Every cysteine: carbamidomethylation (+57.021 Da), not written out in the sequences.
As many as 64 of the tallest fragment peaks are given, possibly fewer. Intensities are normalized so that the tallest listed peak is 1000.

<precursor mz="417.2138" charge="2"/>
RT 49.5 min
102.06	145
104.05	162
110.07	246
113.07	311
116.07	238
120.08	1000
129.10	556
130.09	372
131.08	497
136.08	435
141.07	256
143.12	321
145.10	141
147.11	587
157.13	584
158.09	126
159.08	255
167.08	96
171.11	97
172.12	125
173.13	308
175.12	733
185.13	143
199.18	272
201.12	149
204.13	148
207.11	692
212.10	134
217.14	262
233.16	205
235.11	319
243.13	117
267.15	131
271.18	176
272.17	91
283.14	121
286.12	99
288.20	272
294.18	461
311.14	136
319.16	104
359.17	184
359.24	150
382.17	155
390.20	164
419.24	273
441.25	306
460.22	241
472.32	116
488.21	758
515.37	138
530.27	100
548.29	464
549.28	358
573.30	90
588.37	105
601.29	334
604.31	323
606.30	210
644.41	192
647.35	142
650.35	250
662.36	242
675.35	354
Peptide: GTAYFFK, very strong
Molecular formula: C42H56N8O10; Mass error: +1.3 ppm; Matched intensity: 33%; Bonds covered: 5 of 6; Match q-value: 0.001; Observed mass: 832.413 Da
Identified fragments:
y1 147.11
y2 294.18
y3 441.25
y4 604.31
y5 675.35
b2 159.08
y1-H2O 129.10
y1-NH3 130.09
b2-H2O 141.07
b3-H2O 212.10
a2 131.08
AYF internal 382.17
imm. F 120.08
imm. Y 136.08

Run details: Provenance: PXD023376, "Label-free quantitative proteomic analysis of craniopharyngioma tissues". This one is from Homo sapiens. Conditions of this sample: material: tumor tissue; clinical group: adamantinomatous craniopharyngioma. The sample was digested using trypsin. Spectra from Q Exactive Plus, fragmentation method HCD.